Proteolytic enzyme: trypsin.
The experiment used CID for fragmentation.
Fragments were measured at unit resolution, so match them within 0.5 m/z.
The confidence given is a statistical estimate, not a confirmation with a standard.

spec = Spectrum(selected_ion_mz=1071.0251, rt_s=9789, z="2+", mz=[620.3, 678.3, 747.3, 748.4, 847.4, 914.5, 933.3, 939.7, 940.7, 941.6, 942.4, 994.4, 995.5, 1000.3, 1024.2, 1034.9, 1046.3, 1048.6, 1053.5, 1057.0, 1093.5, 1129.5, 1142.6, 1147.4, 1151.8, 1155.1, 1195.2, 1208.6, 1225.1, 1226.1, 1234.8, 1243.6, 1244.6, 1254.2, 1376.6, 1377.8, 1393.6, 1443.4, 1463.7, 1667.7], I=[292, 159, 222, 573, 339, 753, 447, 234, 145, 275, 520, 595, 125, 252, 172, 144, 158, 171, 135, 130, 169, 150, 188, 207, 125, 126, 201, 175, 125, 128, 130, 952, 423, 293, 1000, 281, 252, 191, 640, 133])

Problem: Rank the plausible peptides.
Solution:
1) C[Carbamidomethyl]LVTGFSPADVFVQWMQR | 0.99

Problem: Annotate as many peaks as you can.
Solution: y4+ at 620.3, b6+ at 678.3, b7-H2O+ at 747.3, y5+ at 748.4, y6+ at 847.4, b9+ at 933.3, y7+ at 994.4, y7+ iso1 at 995.5, b10+ at 1048.6, y8+ at 1093.5, b11-H2O+ at 1129.5, b11+ at 1147.4, y9+ at 1208.6, y11+ at 1376.6, y11+ iso1 at 1377.8, b13+ at 1393.6, y12+ at 1463.7, y14+ at 1667.7